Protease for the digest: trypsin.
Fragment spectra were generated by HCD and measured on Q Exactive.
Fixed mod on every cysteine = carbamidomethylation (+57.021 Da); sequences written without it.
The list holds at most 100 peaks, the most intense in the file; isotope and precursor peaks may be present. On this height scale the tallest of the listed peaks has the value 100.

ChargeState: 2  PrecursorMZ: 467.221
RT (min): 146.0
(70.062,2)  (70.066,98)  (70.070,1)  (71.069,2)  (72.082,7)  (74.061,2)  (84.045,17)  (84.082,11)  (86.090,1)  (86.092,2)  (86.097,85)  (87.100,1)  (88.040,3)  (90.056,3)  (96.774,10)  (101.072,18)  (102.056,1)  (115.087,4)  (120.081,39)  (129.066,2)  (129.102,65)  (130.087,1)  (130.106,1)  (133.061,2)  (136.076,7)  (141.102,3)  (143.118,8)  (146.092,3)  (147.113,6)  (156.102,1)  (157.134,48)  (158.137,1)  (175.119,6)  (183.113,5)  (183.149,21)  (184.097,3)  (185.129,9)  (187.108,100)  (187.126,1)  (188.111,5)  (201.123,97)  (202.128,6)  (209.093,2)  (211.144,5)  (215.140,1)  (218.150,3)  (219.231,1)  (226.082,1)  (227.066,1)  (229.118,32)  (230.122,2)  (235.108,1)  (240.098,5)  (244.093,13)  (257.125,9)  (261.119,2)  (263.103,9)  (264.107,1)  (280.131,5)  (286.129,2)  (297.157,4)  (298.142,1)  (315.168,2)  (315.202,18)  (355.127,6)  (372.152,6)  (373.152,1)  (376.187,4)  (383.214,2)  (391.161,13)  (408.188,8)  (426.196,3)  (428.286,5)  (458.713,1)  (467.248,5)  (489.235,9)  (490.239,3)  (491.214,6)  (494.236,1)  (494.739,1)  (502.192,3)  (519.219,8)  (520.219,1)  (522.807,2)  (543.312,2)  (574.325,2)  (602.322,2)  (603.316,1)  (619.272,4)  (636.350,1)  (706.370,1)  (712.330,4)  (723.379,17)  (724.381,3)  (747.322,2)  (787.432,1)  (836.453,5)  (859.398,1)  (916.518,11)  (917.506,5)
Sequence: DLFDQQPA (0.95)
Modified residues: none
Calculated monoisotopic mass: 932.4240 Da
Backbone bonds with an ion: 6 of 7
Peptide ends: one end was not made by the enzyme
Residues the ladder does not order: D1-L2
Matched peaks: 70.066 immonium P, 71.069 immonium P 13C, 84.045 immonium Q-17, 86.097 immonium L/I, 87.100 immonium L/I 13C, 88.040 a1, 90.056 y1, 101.072 immonium Q, 120.081 immonium F, 187.108 y2, 188.111 y2 13C, 201.123 a2, 202.128 a2 13C, 229.118 b2, 230.122 b2 13C, 235.108 internal-FD-28, 244.093 internal-DQ, 257.125 internal-QQ, 263.103 internal-FD, 264.107 internal-FD 13C, 297.157 y3-18, 298.142 y3-17, 315.168 y3, 372.152 internal-DQQ, 373.152 internal-DQQ 13C, 376.187 b3, 391.161 internal-FDQ, 426.196 y4-17, 491.214 b4, 519.219 internal-FDQQ, 520.219 internal-FDQQ 13C, 619.272 b5